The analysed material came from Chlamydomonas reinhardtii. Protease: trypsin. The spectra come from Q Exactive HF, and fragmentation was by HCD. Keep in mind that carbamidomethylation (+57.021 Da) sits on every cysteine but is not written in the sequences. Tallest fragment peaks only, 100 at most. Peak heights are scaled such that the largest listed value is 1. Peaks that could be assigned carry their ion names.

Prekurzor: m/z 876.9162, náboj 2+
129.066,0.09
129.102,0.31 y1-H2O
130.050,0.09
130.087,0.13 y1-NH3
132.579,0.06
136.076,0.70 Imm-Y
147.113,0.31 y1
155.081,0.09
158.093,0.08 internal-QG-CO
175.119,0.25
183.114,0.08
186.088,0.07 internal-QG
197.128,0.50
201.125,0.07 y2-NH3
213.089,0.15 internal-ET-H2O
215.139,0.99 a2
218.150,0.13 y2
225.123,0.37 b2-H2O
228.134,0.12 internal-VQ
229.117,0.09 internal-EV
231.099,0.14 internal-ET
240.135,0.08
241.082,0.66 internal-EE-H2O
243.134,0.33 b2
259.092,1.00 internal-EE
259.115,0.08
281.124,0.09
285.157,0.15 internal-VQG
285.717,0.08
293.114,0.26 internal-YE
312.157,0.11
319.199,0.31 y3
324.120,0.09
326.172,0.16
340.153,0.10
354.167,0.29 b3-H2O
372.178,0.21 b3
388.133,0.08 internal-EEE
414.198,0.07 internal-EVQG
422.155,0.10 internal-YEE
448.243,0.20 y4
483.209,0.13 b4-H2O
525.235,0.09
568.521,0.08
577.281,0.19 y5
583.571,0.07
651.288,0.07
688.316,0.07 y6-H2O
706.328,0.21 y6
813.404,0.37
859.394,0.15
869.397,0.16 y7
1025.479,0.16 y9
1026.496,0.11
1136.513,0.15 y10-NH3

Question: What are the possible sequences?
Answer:
1. ELEEVQGVYEEETAK | 99%

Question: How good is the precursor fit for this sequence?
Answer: Error +4.4 ppm vs. calculated m/z 876.9123.

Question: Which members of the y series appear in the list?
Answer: y1, y2, y3, y4, y5, y6, y7 and y9.